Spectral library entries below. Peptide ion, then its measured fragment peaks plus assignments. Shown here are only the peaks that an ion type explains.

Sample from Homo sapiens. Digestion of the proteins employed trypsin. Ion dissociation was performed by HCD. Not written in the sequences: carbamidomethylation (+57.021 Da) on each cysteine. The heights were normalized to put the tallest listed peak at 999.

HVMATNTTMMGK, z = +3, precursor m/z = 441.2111
668.312	291 y6
654.307	241 b6
567.265	581 y5
540.265	243 b5
522.255	475 b5-H2O
466.219	811 y4
439.216	762 b4
368.178	460 b3
350.166	500 b3-H2O
335.177	812 y3
261.631	197 b5-H2O++
237.136	810 b2
233.097	86 int TM
209.141	704 a2
204.136	999 y2
186.125	210 y2-H2O
147.114	336 y1
130.087	171 y1-NH3
129.103	582 y1-H2O
110.073	622 Imm-H
How sure: 0.99